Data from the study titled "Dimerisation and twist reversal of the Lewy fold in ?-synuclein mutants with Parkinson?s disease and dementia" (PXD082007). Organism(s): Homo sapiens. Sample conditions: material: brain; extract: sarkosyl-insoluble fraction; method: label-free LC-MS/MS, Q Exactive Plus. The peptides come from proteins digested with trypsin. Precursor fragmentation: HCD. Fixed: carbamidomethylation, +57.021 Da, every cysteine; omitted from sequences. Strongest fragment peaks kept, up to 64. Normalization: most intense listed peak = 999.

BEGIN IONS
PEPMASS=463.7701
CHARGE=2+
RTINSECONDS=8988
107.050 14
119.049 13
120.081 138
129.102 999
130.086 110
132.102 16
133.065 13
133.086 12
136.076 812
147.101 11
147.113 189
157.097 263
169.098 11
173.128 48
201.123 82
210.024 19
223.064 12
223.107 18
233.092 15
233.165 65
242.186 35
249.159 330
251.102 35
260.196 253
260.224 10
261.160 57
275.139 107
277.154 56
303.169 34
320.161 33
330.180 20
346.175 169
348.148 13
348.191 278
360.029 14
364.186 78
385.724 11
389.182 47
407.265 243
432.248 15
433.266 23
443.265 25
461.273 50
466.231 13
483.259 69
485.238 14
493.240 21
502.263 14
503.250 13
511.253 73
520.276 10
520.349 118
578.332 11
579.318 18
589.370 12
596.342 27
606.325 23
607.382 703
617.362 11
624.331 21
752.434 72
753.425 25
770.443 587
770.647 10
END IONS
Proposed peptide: (carb)-LYSLFLK
Chance of being right: 80%
Competing matches: another sequence or form (confidence 20%)
Marked peaks: [(120.081, "immonium F"), (129.102, "a1"), (130.086, "y1-NH3"), (136.076, "immonium Y"), (147.113, "y1"), (157.097, "b1"), (173.128, "int. SL-CO"), (201.123, "int. SL"), (223.107, "int. YS-CO"), (233.092, "int. YS-H2O"), (233.165, "int. LF-CO"), (242.186, "y2-H2O"), (251.102, "int. YS"), (260.196, "y2"), (261.160, "int. LF"), (320.161, "b2"), (330.180, "int. SLF-H2O"), (346.175, "int. YSL-H2O"), (348.191, "int. SLF"), (364.186, "int. YSL"), (385.724, "y6++"), (389.182, "b3-H2O"), (407.265, "y3"), (461.273, "int. SLFL"), (502.263, "b4-H2O"), (511.253, "int. YSLF"), (520.276, "b4"), (520.349, "y4"), (589.370, "y5-H2O"), (607.382, "y5"), (752.434, "y6-H2O"), (770.443, "y6")]